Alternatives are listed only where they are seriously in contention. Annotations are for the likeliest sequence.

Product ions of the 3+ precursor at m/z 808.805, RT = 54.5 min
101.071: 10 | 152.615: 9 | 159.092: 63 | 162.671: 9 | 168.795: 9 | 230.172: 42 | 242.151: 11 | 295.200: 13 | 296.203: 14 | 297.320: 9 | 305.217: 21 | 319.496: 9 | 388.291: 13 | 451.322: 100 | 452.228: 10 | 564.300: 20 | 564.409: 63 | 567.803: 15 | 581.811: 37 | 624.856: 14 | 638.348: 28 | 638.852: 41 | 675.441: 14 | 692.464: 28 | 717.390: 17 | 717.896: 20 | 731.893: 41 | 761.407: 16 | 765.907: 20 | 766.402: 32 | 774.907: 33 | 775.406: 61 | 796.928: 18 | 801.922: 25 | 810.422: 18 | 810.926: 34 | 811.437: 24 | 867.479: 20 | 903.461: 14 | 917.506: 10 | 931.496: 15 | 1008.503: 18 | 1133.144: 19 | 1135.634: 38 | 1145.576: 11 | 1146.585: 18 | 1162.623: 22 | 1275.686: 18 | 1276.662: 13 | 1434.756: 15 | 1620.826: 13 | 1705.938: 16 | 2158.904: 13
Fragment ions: y1 +K(tmtpro) (451.322) | y2 +L (564.409) | y3 +Q (692.464) | b3 +(tmtpro)-SGD (564.300) | b8 (1162.623) | b8++ (581.811) | b9 +L (1275.686) | b9++ (638.348) | b11++ +WS (774.907) | b12++ +A (810.422) | y3-NH3 (675.441) | b6-NH3 (903.461) | b6-NH3++ (452.228) | b8-NH3 (1145.576) | b11-H2O++ (765.907) | b11-NH3++ (766.402) | b12-NH3++ (801.922) | internal LQ (242.151) | Q immonium (101.071) | W immonium (159.092) | tag ion (305.217) | b9++ isotope (638.852) | b11++ isotope (775.406) | b12++ isotope (810.926)
Sequence: (tmtpro)-SGDREALELWSALQLK(tmtpro)
Probability: 0.90
Monoisotopic mass: 2423.3670 Da | Cleavages seen: 8 of 15 | From protein: Ketosamine-3-kinase (Fn3krp, Q8K274) | Residues: 184-199 | Species: Mus musculus | Precursor neutral mass: 2423.393 Da

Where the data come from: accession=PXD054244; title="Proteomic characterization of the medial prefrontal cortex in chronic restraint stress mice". The sample comes from Mus musculus. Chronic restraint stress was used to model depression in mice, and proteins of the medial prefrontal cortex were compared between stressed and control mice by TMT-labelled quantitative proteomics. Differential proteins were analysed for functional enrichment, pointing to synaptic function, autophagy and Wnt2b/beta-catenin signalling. Experimental condition: material: medial prefrontal cortex. The protease used was trypsin. Instrument of acquisition: Orbitrap Fusion Lumos.